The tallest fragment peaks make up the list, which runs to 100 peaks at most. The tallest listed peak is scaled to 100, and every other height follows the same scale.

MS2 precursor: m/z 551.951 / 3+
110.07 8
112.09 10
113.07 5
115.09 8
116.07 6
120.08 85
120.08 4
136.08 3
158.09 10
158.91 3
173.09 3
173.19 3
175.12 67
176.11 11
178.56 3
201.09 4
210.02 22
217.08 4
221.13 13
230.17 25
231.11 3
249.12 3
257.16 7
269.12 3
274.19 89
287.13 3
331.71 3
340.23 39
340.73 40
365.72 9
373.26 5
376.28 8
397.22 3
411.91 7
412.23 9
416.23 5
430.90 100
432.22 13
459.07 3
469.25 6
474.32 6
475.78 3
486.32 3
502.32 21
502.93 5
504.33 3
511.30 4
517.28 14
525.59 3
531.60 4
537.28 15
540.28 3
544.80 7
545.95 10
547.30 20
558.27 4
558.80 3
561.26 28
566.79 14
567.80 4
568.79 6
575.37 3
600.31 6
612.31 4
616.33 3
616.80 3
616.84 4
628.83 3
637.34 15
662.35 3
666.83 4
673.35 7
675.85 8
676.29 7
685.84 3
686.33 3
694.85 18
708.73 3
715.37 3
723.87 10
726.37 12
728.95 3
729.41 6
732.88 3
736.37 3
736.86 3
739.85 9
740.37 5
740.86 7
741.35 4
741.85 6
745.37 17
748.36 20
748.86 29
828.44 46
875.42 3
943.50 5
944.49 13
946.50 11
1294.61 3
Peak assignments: 112.09 imm R-NH3 | 120.08 imm F | 158.09 y1-NH3 | 175.12 y1 | 221.13 a2 | 230.17 intact tag | 231.11 b2-H2O | 249.12 b2 | 287.13 y2-NH3 | 430.90 y8+++ | 432.22 y3 | 469.25 y9+++ | 502.93 y10+++ | 517.28 y6++ | 545.95 parent-H2O+++ | 547.30 b7++ | 561.26 y4 | 637.34 y8-NH3++ | 666.83 b9-H2O++ | 675.85 b9++ | 676.29 y5 | 694.85 y9-NH3++ | 740.37 b10++ | 740.86 b10++ iso1 | 745.37 y10-NH3++
Ranked matches: {"FTDTRK[TMT6plex]DEQER": "98%"}
Mods: a TMT 6/10/11-plex tag on K6
Theoretical neutral mass: 1652.8321 Da
Matched intensity: 43%
Backbone bonds with an ion: 9 of 10
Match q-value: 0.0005
From protein: Elongation factor 2 (Eef2, P58252)
Taxon: Mus musculus
Residues whose order the peaks leave open: T4-R5

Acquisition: Material from Mus musculus was analysed. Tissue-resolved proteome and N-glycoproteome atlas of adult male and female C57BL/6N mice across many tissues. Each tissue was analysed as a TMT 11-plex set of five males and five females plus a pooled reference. Recorded for this sample: strain: C57BL/6N; sex: male and female mixed in TMT set. Protein digestion was performed with trypsin. Data were collected with HCD fragmentation on Orbitrap Exploris 240.